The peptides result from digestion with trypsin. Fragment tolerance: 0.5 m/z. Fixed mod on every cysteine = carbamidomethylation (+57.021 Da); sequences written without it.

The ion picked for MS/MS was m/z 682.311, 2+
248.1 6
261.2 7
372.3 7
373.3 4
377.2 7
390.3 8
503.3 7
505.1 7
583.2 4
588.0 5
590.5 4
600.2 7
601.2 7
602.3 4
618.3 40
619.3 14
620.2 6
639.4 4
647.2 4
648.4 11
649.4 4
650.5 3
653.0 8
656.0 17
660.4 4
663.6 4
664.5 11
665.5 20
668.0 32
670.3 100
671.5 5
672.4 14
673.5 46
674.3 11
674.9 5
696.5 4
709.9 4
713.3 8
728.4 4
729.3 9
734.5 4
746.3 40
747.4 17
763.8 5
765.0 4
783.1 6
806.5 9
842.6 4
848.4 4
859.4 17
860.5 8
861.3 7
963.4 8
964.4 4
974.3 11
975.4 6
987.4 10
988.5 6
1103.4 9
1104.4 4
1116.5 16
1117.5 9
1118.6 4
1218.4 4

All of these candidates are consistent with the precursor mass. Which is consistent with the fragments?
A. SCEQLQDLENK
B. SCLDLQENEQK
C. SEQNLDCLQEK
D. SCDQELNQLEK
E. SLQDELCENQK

Option A: SCEQLQDLENK.

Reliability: confident, 99%
Ions assigned: 248.1 b2 | 261.2 y2 | 377.2 b3 | 390.3 y3 | 503.3 y4 | 505.1 b4 | 618.3 y5 | 619.3 y5 iso1 | 673.5 precursor-H2O++ | 729.3 y6-NH3 or b6-NH3 | 746.3 y6 | 747.4 y6 iso1 | 859.4 y7 | 860.5 y7 iso1 | 861.3 b7 | 974.3 b8 | 975.4 b8 iso1 | 987.4 y8 | 988.5 y8 iso1 | 1103.4 b9 | 1104.4 b9 iso1 | 1116.5 y9 | 1117.5 y9 iso1